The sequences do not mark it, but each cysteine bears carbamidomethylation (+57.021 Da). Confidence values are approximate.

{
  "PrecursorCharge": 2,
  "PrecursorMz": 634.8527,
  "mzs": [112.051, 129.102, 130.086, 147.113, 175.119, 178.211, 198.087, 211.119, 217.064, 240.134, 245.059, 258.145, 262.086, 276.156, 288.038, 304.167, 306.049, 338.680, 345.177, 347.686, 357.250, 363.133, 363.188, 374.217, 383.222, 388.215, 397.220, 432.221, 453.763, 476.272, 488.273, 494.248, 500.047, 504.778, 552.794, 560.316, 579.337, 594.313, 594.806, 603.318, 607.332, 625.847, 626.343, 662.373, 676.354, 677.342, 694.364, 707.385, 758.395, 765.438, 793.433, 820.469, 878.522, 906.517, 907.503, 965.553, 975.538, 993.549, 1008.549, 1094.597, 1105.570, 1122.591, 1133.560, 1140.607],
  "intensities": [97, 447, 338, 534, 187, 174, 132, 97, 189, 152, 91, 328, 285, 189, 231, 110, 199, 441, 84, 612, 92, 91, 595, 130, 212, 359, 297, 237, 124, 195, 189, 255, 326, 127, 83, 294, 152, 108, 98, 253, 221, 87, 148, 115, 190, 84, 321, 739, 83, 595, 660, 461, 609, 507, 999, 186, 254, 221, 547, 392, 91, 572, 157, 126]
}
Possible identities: not identified
Measured neutral mass: 1267.691 Da

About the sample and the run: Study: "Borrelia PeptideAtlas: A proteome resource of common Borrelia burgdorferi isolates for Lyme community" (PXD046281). Organism of origin: Borreliella burgdorferi.